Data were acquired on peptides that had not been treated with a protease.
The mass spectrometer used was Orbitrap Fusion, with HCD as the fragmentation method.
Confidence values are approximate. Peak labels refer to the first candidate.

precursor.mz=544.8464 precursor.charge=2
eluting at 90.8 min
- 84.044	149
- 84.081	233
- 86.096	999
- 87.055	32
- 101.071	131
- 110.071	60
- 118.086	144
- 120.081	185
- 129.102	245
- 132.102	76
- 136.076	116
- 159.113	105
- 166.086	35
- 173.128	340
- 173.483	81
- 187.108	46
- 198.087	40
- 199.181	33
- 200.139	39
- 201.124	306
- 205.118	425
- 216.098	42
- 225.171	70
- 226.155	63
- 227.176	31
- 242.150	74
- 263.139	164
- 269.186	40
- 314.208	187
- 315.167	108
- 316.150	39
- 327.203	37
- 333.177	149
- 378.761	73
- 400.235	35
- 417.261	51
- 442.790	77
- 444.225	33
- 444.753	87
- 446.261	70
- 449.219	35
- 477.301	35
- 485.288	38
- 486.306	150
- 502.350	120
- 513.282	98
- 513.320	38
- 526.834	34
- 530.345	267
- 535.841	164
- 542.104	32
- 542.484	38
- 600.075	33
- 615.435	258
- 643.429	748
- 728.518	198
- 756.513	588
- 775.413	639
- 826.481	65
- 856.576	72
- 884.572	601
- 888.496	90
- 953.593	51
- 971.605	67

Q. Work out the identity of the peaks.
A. y1 (118.086), y2 (205.118), y3 (333.177), y4 (446.261), b3 (417.261), b4 (530.345), b5 (643.429), b6 (756.513), b6(2+) (378.761), b7 (884.572), b7(2+) (442.790), b8 (971.605), b8(2+) (486.306), y2-H2O (187.108), y3-H2O (315.167), y3-NH3 (316.150), b3-NH3 (400.235), b4-NH3 (513.320), b8-H2O (953.593), b8-H2O(2+) (477.301), a4 (502.350), a5 (615.435), a6 (728.518), a7 (856.576), p-H2O(2+) (535.841), int. QS-H2O (198.087), int. LL-CO (199.181), int. QS (216.098), int. LL (227.176), int. IQ (242.150), imm Q-NH3 (84.044), imm L/I (86.096), imm Q (101.071), imm F (120.081)

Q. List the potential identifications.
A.
1) RIFLLIQSV [99%]

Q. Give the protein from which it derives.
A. Condensin-2 complex subunit D3 (NCAPD3, P42695), residues 874 to 882.

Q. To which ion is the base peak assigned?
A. The peak at m/z 86.096 is the ion imm L/I, which here means the immonium ion of leucine or isoleucine.

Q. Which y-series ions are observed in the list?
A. y1, y2, y3 and y4.

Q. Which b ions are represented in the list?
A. b3, b4, b5, b6, b7 and b8.